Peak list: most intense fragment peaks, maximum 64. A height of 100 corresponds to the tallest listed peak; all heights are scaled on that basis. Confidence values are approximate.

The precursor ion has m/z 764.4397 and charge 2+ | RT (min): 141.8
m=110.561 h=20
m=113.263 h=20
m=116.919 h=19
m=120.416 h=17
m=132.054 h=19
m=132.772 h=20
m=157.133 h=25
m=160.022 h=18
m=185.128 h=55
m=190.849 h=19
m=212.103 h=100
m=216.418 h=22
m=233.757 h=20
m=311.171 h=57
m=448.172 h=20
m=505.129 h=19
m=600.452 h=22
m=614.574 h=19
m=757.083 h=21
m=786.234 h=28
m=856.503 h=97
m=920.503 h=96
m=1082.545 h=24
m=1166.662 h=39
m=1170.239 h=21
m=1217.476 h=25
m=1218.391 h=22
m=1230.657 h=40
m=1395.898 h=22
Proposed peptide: ALIPNVPFQM(ox)LLR
Confidence: 90%
Mods: oxidation on M10
Calculated mass: 1526.8643 Da
Error: +0.4 ppm
Backbone bonds with an ion: 3 of 12
Residues whose order the peaks leave open: A1-L2, P4-V6, P7-R13
Marked peaks:
m=110.561 h=20 ?
m=113.263 h=20 ?
m=116.919 h=19 ?
m=120.416 h=17 ?
m=132.054 h=19 ?
m=132.772 h=20 ?
m=157.133 h=25 a2
m=160.022 h=18 ?
m=185.128 h=55 b2
m=190.849 h=19 ?
m=212.103 h=100 ?
m=216.418 h=22 ?
m=233.757 h=20 ?
m=311.171 h=57 internal-PNV
m=448.172 h=20 ?
m=505.129 h=19 ?
m=600.452 h=22 ?
m=614.574 h=19 ?
m=757.083 h=21 ?
m=786.234 h=28 ?
m=856.503 h=97 y7-CH4SO
m=920.503 h=96 y7
m=1082.545 h=24 ?
m=1166.662 h=39 y10-CH4SO
m=1170.239 h=21 ?
m=1217.476 h=25 ?
m=1218.391 h=22 ?
m=1230.657 h=40 y10
m=1395.898 h=22 ?

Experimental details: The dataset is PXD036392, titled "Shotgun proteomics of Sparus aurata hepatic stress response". Sample: Sparus aurata. Recorded for this sample: material: liver; trial: net handling; time: 45 days. Protease used: trypsin. Recorded on Q Exactive.